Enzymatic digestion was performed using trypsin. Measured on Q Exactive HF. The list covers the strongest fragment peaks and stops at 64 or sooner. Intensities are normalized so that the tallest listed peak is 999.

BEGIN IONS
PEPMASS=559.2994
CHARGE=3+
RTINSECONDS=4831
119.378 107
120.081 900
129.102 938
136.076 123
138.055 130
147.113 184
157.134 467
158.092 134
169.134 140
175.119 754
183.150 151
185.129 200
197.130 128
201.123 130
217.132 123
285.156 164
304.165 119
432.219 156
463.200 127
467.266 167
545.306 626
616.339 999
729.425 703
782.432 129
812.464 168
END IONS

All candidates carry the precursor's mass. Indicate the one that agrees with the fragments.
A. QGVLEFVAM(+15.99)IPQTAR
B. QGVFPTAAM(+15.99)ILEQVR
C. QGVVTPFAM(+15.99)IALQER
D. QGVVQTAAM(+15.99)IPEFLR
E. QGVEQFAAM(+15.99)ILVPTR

Option C. Series b and y, matched ions: 2 for A, 3 for B, 7 for C, 2 for D and 2 for E.

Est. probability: 99%
Interpreted peaks: 616.339 [y5], 120.081 [imm F], 175.119 [y1], 729.425 [y6], 545.306 [y4], 157.134 [IA-CO internal], 185.129 [IA internal], 812.464 [y7-CH4SO], 467.266 [b5-H2O], 285.156 [b3], 432.219 [y3], 158.092 [a2], 201.123 [VT internal], 463.200 [PFAM(+15.99) internal], 304.165 [y2]